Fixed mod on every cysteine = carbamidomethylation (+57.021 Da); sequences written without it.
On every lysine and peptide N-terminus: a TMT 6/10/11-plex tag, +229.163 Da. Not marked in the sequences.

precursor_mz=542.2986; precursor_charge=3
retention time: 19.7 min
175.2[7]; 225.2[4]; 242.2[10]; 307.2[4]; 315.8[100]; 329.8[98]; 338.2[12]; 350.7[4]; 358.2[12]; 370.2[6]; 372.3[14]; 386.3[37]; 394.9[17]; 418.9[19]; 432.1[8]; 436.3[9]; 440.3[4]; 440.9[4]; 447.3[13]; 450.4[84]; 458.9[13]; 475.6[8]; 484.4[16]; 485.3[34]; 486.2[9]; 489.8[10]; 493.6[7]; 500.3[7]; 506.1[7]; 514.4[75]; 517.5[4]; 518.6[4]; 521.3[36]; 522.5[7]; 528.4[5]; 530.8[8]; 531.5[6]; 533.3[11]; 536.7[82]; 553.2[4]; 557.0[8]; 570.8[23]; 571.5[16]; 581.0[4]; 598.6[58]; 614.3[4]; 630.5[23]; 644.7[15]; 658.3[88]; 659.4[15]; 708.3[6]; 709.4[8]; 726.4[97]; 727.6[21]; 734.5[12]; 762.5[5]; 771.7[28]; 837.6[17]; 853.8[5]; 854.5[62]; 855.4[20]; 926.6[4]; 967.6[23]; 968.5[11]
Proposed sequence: QYHLQQLFYR [99%]
Calculated monoisotopic mass: 1623.8725 Da; Explained intensity: 64%; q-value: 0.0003; From protein: Zinc transporter ZIP6 (SLC39A6, Q13433); Residues: 54-63; Residues whose order the peaks leave open: none
Peak annotations: 329.8 b_3²⁺ | 726.4 y_5 | 658.3 b_3 | 450.4 b_5²⁺ | 536.7 p-H2O³⁺ | 514.4 b_6²⁺ | 854.5 y_6 | 386.3 b_4²⁺ | 521.3 b_2 | 485.3 y_3 | 570.8 b_7²⁺ | 967.6 y_7 | 727.6 y_5 13C | 855.4 y_6 13C | 484.4 y_7²⁺ | 644.7 b_8²⁺ | 659.4 b_3 13C | 338.2 y_2 | 358.2 b_1 | 968.5 y_7 13C | 486.2 y_3 13C | 709.4 y_5-NH3 | 522.5 b_2 13C | 175.2 y_1

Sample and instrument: The origin of the sample is Homo sapiens. The sample: material: cell line lysate. Proteolysis was carried out with trypsin. Tandem mass spectra were obtained on Orbitrap Fusion by means of CID fragmentation. Fragment tolerance: 0.5 m/z.